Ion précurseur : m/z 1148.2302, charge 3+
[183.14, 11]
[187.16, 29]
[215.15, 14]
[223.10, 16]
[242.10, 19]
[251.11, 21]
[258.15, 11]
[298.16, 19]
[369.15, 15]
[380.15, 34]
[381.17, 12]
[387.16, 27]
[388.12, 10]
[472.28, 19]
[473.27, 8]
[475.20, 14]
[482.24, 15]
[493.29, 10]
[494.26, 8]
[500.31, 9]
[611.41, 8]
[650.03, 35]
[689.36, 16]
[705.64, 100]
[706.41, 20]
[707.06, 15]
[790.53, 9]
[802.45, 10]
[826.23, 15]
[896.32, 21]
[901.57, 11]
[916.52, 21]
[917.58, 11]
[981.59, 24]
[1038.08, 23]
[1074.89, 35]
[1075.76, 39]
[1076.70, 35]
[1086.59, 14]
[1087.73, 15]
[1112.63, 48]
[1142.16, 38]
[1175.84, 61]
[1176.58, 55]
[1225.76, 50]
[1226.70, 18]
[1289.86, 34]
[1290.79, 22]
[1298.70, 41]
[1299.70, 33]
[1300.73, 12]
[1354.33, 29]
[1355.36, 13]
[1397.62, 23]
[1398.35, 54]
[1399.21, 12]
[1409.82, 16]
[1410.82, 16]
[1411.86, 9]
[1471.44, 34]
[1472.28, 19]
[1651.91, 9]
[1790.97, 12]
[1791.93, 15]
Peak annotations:
387.16 → y3 +VLR
1087.73 → y9
1298.70 → y23^2
215.15 → b2 +LT
1398.35 → b25^2
369.15 → y3-H2O
500.31 → b4-H2O
187.16 → a2
689.36 → b12^2 or y18^3
1289.86 → y11 or y23-H2O^2
1142.16 → parent-H2O^3
Best match: LTRM(+15.99)LTNAMEVTGLDGNYRTTCHTVMEVLR isolated at M+1 (prob. 30%) / LTRMLTNAM(+15.99)EVTGLDGNYRTTCHTVMEVLR isolated at M+1 (prob. 25%) / something else (prob. 45%)

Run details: Sample species: Mus musculus. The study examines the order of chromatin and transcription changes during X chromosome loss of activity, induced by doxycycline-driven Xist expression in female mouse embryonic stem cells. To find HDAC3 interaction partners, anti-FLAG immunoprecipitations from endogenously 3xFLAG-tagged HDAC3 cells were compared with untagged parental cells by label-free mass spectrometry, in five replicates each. The protease here was trypsin. Precursors were fragmented using HCD; instrument: Orbitrap Fusion. Fragment masses are of low resolution, good to about 0.5 m/z.